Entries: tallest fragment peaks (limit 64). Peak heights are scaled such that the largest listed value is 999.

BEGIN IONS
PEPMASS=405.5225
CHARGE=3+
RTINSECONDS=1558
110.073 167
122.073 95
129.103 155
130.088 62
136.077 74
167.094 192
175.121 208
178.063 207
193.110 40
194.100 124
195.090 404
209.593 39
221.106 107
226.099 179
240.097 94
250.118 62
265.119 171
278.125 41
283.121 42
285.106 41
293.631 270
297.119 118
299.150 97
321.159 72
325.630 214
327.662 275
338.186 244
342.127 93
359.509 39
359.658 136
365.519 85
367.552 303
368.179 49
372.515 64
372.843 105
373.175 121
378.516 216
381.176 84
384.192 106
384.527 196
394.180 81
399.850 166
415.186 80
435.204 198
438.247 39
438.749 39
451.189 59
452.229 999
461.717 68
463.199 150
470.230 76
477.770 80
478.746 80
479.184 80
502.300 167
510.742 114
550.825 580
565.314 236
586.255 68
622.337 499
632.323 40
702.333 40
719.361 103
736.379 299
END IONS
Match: GHM[Oxidation]HNGLNYR 99%
Molecular formula: C50H75N19O15S
Precursor mass error: +3.8 ppm
Bond coverage: 8 of 9
Measured neutral mass: 1213.546 Da
What each peak is:
Imm-H 110.073
Imm-Y 136.077
a2 167.094
y1 175.121
b2 195.090
b4^2 240.097
b3-64 278.125
internal HM[Oxidation] 285.106
b5^2 297.119
y2-17 321.159
b6^2 325.630
y2 338.186
b3 342.127
precursor-64^3 384.192
precursor-17^3 399.850
b4-64 415.186
y3-17 435.204
a4 451.189
y3 452.229
y8-64^2 478.746
b4 479.184
y8^2 510.742
y4 565.314
b6-64 586.255
y5 622.337
y6-17 719.361
y6 736.379

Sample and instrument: Sample species: Homo sapiens. Proteins were digested with trypsin. Fragmentation: HCD.